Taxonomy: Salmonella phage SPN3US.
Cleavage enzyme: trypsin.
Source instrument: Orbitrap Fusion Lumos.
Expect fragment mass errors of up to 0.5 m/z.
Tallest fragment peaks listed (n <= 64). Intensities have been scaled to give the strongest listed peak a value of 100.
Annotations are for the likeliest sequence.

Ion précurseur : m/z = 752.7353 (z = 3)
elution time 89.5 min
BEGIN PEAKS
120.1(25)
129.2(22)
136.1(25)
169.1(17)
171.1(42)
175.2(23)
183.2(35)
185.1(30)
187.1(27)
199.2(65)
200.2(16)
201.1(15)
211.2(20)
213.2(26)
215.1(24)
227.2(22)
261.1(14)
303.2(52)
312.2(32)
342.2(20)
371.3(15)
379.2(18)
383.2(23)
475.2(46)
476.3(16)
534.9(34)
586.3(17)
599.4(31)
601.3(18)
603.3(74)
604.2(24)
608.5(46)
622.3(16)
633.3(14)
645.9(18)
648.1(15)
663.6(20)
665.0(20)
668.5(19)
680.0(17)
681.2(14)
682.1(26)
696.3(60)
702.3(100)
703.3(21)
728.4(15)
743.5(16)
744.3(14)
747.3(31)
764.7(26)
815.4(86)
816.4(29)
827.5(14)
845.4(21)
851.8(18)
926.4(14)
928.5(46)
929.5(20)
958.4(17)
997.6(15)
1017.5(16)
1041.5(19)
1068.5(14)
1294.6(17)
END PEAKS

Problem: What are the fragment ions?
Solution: 171.1 a2+ | 175.2 y1+ | 199.2 b2+ | 303.2 y2+ | 312.2 b3+ | 383.2 b4+ | 475.2 y4+ | 476.3 y4+ isotope | 534.9 b11++ | 599.4 b6+ or b12-H2O++ | 603.3 y5+ | 604.2 y5+ isotope | 608.5 b12++ | 665.0 b13++ | 702.3 y6+ | 703.3 y6+ isotope | 728.4 b7+ | 815.4 y7+ | 816.4 y7+ isotope | 827.5 b16++ | 926.4 b9+ | 928.5 y8+ | 929.5 y8+ isotope | 997.6 b10+ | 1041.5 y9+ or b20++ | 1068.5 b11+

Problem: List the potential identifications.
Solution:
- VVIATDEPTAAM[Oxidation]LLLVQGDQR - 99%

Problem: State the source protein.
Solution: Putative major capsid protein (SPN3US_0075, G5DEG8), residues 601 to 621.

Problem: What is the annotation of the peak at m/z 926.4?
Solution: The ion b9+ gives the peak at m/z 926.4; it corresponds to the first 9 residues (VVIATDEPT), charge 1+.

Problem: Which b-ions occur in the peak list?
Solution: b2, b3, b4, b7, b9, b10, b11, b12, b13 and b16.